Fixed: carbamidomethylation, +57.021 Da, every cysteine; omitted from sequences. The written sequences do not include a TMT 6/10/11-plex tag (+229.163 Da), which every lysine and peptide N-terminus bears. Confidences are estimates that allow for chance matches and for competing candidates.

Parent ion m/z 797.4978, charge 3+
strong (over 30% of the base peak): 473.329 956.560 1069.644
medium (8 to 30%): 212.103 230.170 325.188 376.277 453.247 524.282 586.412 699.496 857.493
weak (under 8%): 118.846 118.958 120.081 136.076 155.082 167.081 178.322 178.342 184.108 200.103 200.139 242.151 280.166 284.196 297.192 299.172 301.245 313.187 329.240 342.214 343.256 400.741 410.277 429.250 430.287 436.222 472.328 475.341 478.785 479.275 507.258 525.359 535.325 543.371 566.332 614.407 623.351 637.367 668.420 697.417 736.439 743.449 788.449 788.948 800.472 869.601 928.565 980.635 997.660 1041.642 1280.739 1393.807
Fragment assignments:
376.277  y1 +K
473.329  y2 +P
586.412  y3 +L
699.496  y4 +L
869.601  y6 +AV
997.660  y7 +Q
329.240  b1 +V
430.287  b2 +T
543.371  b3 +I
614.407  b4 +A
743.449  b5 +Q[+0.9840]
800.472  b6 +G
857.493  b7 +G
956.560  b8 +V
1069.644  b9 +L
1280.739  b11 +PN
980.635  y7-NH3
525.359  b3-H2O
301.245  a1
928.565  a8
184.108  internal PN-CO
200.103  internal QA
212.103  internal PN
242.151  internal IQ
284.196  internal AVL
299.172  internal QAV
313.187  internal IQA
325.188  internal LPN
453.247  internal PNIQ
524.282  internal PNIQA
623.351  internal PNIQAV
230.170  intact tag
Proposed sequence: VTIAQ[+0.9840]GGVLPNIQAVLLPK
Confidence: 99%
Runners-up: none
Modifications: deamidation on Q5
Calculated monoisotopic mass: 2389.4714 Da
Mass error: +0.1 ppm
Cleavages seen: 16 of 18
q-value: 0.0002
Stretches of unproven order: P10-N11, A14-V15

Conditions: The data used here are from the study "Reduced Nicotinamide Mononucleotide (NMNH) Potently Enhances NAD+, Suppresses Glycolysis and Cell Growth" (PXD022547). organism=Homo sapiens. Conditions of this sample: material: cultured cells. Digestion: trypsin. The measurements used Orbitrap Fusion Lumos as the mass spectrometer and HCD for fragmentation.